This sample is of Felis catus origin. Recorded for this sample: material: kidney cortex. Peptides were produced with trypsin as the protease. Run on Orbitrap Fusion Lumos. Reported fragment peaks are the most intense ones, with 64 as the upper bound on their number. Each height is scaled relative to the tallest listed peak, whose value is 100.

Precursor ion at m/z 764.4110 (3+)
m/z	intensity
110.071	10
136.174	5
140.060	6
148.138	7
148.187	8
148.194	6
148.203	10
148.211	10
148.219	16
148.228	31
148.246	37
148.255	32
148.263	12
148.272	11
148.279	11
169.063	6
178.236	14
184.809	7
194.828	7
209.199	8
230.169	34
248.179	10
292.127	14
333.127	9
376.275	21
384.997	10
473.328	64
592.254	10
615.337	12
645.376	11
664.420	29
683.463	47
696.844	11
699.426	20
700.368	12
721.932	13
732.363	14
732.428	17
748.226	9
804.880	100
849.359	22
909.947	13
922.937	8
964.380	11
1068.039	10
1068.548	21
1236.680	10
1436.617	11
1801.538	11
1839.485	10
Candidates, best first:
1. [TMT6plex]-N[Deamidated]SC[Carbamidomethyl]AADDK[TMT6plex]ATDPLPK[TMT6plex], 0.95
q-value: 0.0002; Precursor neutral mass: 2290.211 Da
Peak annotations:
230.169 → whole tag
376.275 → y1
473.328 → y2
592.254 → b3
645.376 → int(DK[TMT6plex]AT)
664.420 → y8++
683.463 → y4
696.844 → b9++
721.932 → y9++
804.880 → b11++
849.359 → b6
909.947 → b13++
964.380 → b7